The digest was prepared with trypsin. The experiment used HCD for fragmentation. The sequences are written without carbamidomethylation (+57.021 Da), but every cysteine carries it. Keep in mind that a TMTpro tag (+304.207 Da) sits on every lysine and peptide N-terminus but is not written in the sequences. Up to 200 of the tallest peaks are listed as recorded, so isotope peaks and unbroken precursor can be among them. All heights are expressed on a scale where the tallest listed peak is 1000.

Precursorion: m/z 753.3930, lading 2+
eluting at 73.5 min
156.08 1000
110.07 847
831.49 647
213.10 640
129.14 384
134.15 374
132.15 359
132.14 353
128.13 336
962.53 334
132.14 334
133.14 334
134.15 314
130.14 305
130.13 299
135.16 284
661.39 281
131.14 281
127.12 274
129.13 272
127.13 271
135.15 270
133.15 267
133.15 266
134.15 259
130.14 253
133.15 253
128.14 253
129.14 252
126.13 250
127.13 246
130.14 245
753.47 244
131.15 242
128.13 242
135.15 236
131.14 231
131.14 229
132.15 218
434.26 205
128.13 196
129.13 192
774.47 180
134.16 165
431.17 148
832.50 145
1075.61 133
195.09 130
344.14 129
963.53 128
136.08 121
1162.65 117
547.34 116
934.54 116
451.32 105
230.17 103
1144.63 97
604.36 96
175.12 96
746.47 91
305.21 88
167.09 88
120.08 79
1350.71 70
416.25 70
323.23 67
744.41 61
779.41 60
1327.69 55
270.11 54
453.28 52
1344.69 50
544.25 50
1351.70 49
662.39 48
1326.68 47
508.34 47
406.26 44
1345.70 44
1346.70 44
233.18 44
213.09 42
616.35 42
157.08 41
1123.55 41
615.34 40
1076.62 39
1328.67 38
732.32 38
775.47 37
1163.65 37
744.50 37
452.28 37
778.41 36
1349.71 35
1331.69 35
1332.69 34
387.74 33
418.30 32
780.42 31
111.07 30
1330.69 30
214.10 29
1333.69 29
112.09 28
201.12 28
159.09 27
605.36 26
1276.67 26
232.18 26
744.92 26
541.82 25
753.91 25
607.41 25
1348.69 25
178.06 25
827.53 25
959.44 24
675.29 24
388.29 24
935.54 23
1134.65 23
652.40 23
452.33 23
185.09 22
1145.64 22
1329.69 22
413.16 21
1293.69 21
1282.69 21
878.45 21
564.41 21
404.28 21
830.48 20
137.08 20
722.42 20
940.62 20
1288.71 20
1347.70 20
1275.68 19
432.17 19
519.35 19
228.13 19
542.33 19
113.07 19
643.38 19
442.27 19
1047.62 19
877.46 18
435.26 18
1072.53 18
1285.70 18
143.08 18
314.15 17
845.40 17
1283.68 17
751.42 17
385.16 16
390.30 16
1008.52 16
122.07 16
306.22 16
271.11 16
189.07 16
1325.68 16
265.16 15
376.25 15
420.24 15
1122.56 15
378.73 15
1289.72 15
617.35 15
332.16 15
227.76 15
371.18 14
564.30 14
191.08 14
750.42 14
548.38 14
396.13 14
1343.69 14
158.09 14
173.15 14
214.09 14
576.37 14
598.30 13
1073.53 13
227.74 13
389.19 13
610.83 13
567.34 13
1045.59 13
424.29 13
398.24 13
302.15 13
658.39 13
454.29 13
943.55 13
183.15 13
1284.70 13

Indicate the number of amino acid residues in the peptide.
Its length is 12 residues.

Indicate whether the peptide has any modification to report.
No.

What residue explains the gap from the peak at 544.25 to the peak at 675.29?
Gap: 131.04 | Match: methionine (M) | Residue mass: 131.04

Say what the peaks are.
156.08 y1 +H | 213.10 y2 +G | 344.14 y3 +M | 431.17 y4 +S | 544.25 y5 +L | 675.29 y6 +M | 732.32 y7 +G | 845.40 y8 +L | 959.44 y10 +GG | 1072.53 y11 +L | 434.26 b1 +E | 547.34 b2 +L | 604.36 b3 +G | 661.39 b4 +G | 774.47 b5 +L | 831.49 b6 +G | 962.53 b7 +M | 1075.61 b8 +L | 1162.65 b9 +S | 1293.69 b10 +M | 1350.71 b11 +G | 195.09 y2-18 | 413.16 y4-18 | 643.38 b4-18 | 1144.63 b9-18 | 1275.68 b10-18 | 406.26 a1 | 519.35 a2 | 576.37 a3 | 746.47 a5 | 934.54 a7 | 1047.62 a8 | 1134.65 a9 | 189.07 internal GM | 201.12 internal LS | 228.13 internal LGG | 302.15 internal LGM | 314.15 internal MLS-18 | 332.16 internal MLS | 389.19 internal GMLS | 110.07 Imm-H | 305.21 whole tag | 126.13 reporter ion | 127.12 reporter ion | 127.13 reporter ion | 127.13 reporter ion | 128.13 reporter ion | 128.13 reporter ion | 128.13 reporter ion | 128.14 reporter ion | 129.13 reporter ion | 129.13 reporter ion | 129.14 reporter ion | 129.14 reporter ion | 130.13 reporter ion | 130.14 reporter ion | 130.14 reporter ion | 130.14 reporter ion | 131.14 reporter ion | 131.14 reporter ion | 131.14 reporter ion | 131.15 reporter ion | 132.14 reporter ion | 132.14 reporter ion | 132.15 reporter ion | 132.15 reporter ion | 133.14 reporter ion | 133.15 reporter ion | 133.15 reporter ion | 133.15 reporter ion | 134.15 reporter ion | 134.15 reporter ion | 134.15 reporter ion | 134.16 reporter ion | 135.15 reporter ion | 135.15 reporter ion | 135.16 reporter ion | 111.07 Imm-H+i | 157.08 y1+i | 214.10 y2+i | 306.22 whole tag+i | 432.17 y4+i | 435.26 b1+i | 605.36 b3+i | 662.39 b4+i | 775.47 b5+i | 832.50 b6+i | 935.54 a7+i | 963.53 b7+i | 1073.53 y11+i | 1076.62 b8+i | 1145.64 b9-18+i | 1163.65 b9+i | 1351.70 b11+i

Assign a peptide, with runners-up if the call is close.
  ELGGLGMLSMGH, very high

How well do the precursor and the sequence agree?
From the calculated m/z, 753.3924, an error of +0.8 ppm follows.